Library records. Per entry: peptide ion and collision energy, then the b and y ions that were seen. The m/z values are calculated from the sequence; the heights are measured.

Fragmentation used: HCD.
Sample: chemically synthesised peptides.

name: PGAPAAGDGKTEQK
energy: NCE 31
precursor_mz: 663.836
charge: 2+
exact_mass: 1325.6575
M/Z;I(rel) %;annotation
551.280;100.0;y(11) 2+
226.119;51.1;b(3)
1101.553;46.5;y(11)
862.427;25.2;y(8)
586.799;24.0;y(12) 2+
933.464;23.8;y(9)
155.081;21.9;b(2)
690.378;16.3;y(6)
1004.501;15.2;y(10)
465.246;14.5;b(6)
615.310;9.4;y(13) 2+
394.208;9.0;b(5)
637.294;9.0;b(8)
275.171;7.7;y(2)
1052.501;6.6;b(12)
505.262;6.5;y(4)
323.171;5.4;b(4)
805.405;5.2;y(7)
1229.612;5.1;y(13)
590.783;5.0;b(13) 2+
502.754;3.8;y(10) 2+
467.235;2.9;y(9) 2+
147.113;2.8;y(1)
822.410;1.9;b(10)

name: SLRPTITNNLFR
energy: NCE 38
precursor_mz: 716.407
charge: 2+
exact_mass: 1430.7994
M/Z;I(rel) %;annotation
175.119;100.0;y(1)
1075.589;70.2;y(9)
357.224;36.6;b(3)
997.543;19.5;b(9)
201.123;12.9;b(2)
764.405;12.7;y(6)
883.500;11.1;b(8)
978.537;10.7;y(8)
877.489;8.8;y(7)
668.409;8.3;b(6)
538.298;6.4;y(9) 2+
769.457;5.8;b(7)
549.314;5.7;y(4)
1110.627;5.7;b(10)
322.187;4.8;y(2)
499.275;4.3;b(9) 2+
663.357;4.1;y(5)
435.271;3.8;y(3)
616.349;3.7;y(10) 2+
1257.695;3.1;b(11)
555.817;2.6;b(10) 2+
555.325;2.6;b(5)
442.253;1.0;b(8) 2+

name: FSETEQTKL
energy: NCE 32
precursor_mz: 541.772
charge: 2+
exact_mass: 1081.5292
M/Z;I(rel) %;annotation
935.468;100.0;y(8)
848.436;68.9;y(7)
719.393;58.7;y(6)
235.108;47.6;b(2)
260.197;32.3;y(2)
361.245;28.4;y(3)
618.346;22.4;y(5)
489.303;18.1;y(4)
132.102;7.7;y(1)
465.198;5.2;b(4)
364.150;4.5;b(3)
594.241;2.4;b(5)
823.347;2.3;b(7)
722.299;2.0;b(6)
468.238;0.7;y(8) 2+
476.225;0.7;b(8) 2+

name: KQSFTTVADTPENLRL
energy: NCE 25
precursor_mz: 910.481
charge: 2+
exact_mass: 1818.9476
M/Z;I(rel) %;annotation
842.473;100.0;y(7)
1028.537;87.1;y(9)
978.489;63.6;b(9)
741.425;48.4;y(6)
792.425;41.0;b(7)
957.500;36.3;y(8)
1127.605;31.3;y(10)
1228.653;27.1;y(11)
846.434;25.4;y(15) 2+
863.462;20.3;b(8)
844.934;17.3;b(15) 2+
1329.701;16.8;y(12)
1079.537;16.6;b(10)
491.261;16.6;b(4)
592.309;16.2;b(5)
693.357;16.2;b(6)
257.161;13.8;b(2)
344.193;11.2;b(3)
515.330;10.6;y(4)
1563.801;10.4;y(14)
288.203;8.9;y(2)
1476.769;8.0;y(13)
401.287;5.3;y(3)

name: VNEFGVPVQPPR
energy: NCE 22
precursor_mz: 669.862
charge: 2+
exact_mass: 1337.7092
M/Z;I(rel) %;annotation
693.404;100.0;y(6)
646.320;22.5;b(6)
849.494;22.0;y(8)
369.224;18.3;y(3)
343.161;12.9;b(3)
996.562;12.6;y(9)
547.251;10.9;b(5)
214.119;7.7;b(2)
970.499;5.8;b(9)
792.473;5.5;y(7)
1125.605;4.9;y(10)
490.230;4.6;b(4)
497.283;3.5;y(4)
347.206;1.7;y(6) 2+
563.306;1.4;y(10) 2+
842.441;1.3;b(8)
596.352;1.0;y(5)
272.172;0.4;y(2)
620.328;0.4;y(11) 2+
498.785;0.4;y(9) 2+
175.119;0.4;y(1)

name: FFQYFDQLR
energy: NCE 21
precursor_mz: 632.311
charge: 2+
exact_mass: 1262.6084
M/Z;I(rel) %;annotation
841.420;100.0;y(6)
969.479;69.2;y(7)
485.243;57.9;y(7) 2+
423.203;56.9;b(3)
678.357;56.5;y(5)
295.144;54.3;b(2)
531.289;29.2;y(4)
558.777;22.8;y(8) 2+
586.266;14.8;b(4)
175.119;10.4;y(1)
416.262;10.4;y(3)
288.203;8.1;y(2)
733.334;5.4;b(5)
1116.547;5.1;y(8)
339.682;4.0;y(5) 2+
848.361;2.5;b(6)
1089.504;2.4;b(8)
976.420;1.5;b(7)
421.214;0.2;y(6) 2+